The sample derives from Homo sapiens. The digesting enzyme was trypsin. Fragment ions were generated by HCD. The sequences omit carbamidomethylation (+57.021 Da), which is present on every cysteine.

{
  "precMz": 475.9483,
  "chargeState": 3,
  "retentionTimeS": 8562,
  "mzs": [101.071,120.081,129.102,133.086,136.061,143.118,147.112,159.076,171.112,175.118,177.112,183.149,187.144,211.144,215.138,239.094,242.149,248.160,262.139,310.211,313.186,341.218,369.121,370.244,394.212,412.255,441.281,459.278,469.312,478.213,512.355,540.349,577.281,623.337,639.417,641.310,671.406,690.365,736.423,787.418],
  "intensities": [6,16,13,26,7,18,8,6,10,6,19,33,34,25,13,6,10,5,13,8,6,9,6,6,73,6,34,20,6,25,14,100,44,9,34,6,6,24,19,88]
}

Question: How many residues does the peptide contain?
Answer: Residue count: 14.

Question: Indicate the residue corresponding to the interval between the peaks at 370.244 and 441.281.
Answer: A residue mass of 71.037, that of alanine (A), matches the observed gap of 71.037.

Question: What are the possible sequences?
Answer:
* KAAVAVVPLVSEDK (confidence 99%)

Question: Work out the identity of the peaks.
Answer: y1 = 147.11, y2 = 262.14, y4 = 478.21, y5 = 577.28, y6 = 690.37, y7 = 787.42, y7++ = 394.21, b4 = 370.24, b5 = 441.28, b6 = 540.35, b7 = 639.42, y1-H2O = 129.10, b4-NH3++ = 177.11, a6 = 512.36, internal AV-CO = 143.12, internal AV = 171.11, internal PL-CO = 183.15, internal PL = 211.14, internal AAV = 242.15, internal VPL = 310.21, internal AAVA = 313.19, internal AVAV = 341.22, internal PLVSED = 641.31